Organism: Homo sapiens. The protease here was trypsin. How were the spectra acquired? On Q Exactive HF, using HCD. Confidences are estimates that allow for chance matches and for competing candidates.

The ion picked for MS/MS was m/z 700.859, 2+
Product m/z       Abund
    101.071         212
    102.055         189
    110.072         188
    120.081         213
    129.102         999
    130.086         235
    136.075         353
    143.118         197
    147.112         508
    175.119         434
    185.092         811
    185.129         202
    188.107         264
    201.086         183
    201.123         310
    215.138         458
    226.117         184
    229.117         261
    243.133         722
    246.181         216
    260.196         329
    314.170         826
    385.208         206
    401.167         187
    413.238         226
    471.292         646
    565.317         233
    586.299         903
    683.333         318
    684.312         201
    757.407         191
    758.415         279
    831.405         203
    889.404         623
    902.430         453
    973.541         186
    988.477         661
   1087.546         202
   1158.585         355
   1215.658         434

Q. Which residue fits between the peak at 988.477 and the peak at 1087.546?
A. Here the gap is 99.069, a match for valine (V) with its residue mass of 99.068.

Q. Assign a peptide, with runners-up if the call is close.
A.
#1 LEAVVC(cam)EEPQVK (confidence 99%)

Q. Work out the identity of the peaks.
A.
129.102,y1-H2O
314.170,b3
243.133,b2
988.477,y8
471.292,y4
889.404,y7
147.112,y1
215.138,a2
1158.585,y10
130.086,y1-NH3
413.238,b4
246.181,y2
101.071,imm(Q)
1087.546,y9
102.055,imm(E)

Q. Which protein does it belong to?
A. CD99 antigen-like protein 2 (CD99L2, Q8TCZ2), residues 231 to 242.

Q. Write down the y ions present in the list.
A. y1, y2, y4, y7, y8, y9 and y10.

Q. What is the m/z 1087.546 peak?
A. Peak at m/z 1087.546, assigned y9: the last 9 residues (VVCEEPQVK), charge 1+.

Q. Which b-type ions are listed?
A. b2, b3 and b4.